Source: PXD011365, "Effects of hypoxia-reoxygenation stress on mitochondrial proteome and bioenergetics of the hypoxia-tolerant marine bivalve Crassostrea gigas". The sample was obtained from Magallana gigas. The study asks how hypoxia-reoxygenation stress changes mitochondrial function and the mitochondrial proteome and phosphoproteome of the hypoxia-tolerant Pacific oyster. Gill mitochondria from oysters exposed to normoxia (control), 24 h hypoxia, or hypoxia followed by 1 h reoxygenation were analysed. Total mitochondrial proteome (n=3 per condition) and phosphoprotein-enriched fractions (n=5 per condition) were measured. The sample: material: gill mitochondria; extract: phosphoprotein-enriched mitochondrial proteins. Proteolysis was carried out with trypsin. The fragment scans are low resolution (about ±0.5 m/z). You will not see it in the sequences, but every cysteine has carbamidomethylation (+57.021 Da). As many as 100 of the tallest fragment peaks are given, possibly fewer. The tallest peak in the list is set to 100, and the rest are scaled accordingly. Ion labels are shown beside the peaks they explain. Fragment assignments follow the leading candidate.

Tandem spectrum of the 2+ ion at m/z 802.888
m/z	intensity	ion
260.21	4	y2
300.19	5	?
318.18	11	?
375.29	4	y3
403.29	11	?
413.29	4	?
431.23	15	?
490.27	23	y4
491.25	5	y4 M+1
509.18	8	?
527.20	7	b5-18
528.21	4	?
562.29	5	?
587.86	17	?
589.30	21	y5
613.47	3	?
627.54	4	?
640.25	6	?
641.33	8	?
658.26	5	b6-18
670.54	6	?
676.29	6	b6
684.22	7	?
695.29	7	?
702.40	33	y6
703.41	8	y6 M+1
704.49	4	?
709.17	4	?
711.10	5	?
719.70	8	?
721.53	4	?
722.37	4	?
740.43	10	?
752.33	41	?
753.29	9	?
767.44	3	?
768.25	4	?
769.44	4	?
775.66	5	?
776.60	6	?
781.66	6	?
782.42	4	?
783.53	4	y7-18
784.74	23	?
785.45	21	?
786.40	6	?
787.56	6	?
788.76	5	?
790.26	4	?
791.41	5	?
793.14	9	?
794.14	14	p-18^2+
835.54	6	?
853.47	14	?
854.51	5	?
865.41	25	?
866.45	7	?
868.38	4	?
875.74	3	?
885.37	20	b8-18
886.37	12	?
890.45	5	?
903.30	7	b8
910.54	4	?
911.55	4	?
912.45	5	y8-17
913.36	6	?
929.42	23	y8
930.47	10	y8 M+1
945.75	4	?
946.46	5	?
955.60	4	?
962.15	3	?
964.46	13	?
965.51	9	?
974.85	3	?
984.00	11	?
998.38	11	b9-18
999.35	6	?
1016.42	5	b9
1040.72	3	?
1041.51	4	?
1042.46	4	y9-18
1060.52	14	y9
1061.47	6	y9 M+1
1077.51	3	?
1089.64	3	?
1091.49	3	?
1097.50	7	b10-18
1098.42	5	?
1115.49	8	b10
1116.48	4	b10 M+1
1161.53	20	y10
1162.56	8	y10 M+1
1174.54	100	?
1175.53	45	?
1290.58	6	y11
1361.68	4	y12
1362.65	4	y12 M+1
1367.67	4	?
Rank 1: ENAETMQVLVDDLK 90%
Modified residues: none; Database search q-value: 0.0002; Measured neutral mass: 1603.761 Da